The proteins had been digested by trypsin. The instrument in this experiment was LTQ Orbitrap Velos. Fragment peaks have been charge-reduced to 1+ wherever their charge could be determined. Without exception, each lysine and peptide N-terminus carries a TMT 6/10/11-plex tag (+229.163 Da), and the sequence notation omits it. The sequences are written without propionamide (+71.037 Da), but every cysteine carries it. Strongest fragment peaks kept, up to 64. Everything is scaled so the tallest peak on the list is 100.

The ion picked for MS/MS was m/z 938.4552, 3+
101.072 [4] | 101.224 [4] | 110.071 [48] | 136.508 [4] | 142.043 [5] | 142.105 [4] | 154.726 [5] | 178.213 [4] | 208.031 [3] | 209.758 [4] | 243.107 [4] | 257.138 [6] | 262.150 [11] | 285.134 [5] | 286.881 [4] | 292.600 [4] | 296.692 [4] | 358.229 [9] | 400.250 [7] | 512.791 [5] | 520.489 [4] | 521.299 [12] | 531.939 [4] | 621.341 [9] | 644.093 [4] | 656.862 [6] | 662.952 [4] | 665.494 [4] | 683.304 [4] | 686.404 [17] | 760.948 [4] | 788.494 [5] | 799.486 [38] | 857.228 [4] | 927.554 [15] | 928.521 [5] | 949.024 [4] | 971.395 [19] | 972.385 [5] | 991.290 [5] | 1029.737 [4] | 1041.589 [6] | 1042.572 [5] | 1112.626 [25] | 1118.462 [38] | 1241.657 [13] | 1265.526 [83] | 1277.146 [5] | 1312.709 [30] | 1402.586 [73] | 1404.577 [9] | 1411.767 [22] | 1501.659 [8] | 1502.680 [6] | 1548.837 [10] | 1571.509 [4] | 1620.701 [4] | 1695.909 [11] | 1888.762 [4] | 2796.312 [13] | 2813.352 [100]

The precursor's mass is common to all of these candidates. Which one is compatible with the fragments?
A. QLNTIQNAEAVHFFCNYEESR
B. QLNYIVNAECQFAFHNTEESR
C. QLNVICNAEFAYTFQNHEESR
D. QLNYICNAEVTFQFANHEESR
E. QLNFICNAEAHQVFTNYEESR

A, sequence QLNTIQNAEAVHFFCNYEESR.

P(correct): 0.99
Assignments:
- y2, 262.150
- y5, 683.304
- y7, 971.395
- y8, 1118.462
- y9, 1265.526
- y10, 1402.586
- y11, 1501.659
- b1, 358.229
- b4, 686.404
- b5, 799.486
- b6, 927.554
- b7, 1041.589
- b8, 1112.626
- b9, 1241.657
- b10, 1312.709
- b11, 1411.767
- b12, 1548.837
- b13, 1695.909
- parent, 2813.352
- internal QN, 243.107
- internal HF-CO, 257.138
- internal HF, 285.134
- imm(Q), 101.072
- imm(H), 110.071